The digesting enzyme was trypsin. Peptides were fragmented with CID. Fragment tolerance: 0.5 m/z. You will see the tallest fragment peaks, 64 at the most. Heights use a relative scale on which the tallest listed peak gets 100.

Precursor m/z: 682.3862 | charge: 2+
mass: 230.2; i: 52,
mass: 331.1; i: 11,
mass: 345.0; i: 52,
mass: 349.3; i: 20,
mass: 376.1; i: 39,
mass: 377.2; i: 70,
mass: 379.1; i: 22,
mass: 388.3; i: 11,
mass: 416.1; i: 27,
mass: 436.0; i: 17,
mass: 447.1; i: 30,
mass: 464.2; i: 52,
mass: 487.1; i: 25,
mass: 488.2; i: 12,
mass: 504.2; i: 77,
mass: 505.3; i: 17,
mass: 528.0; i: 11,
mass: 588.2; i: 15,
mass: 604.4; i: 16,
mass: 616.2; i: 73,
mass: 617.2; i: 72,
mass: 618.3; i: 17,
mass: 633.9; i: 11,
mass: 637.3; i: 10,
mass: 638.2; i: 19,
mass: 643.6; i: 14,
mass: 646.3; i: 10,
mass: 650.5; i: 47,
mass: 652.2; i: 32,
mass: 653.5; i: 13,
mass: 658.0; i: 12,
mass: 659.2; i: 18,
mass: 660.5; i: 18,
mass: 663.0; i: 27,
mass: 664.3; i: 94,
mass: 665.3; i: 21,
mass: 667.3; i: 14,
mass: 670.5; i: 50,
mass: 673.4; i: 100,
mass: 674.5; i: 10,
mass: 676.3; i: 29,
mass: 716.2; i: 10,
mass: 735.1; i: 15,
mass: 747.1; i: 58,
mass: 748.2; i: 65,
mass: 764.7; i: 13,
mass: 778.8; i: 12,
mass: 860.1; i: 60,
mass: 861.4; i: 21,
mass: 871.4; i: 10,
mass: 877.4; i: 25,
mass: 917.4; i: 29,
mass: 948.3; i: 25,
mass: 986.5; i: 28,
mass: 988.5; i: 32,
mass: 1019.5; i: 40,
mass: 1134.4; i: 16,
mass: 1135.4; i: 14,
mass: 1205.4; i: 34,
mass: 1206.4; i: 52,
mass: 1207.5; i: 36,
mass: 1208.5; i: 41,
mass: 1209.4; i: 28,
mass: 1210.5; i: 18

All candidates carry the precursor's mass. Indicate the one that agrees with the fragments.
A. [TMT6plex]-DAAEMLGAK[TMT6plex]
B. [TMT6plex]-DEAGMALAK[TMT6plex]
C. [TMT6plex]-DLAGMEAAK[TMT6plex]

Answer: A
The b and y ion matches total 16 for A, 6 for B and 7 for C.

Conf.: 99%
What each peak is: 376.1 y1, 447.1 y2, 504.2 y3, 617.2 y4, 748.2 y5, 877.4 y6, 948.3 y7, 1019.5 y8, 345.0 b1, 416.1 b2, 487.1 b3, 616.2 b4, 747.1 b5, 917.4 b7, 988.5 b8, 388.3 a2, 673.4 p-18^2, 505.3 y3 M+1, 618.3 y4 M+1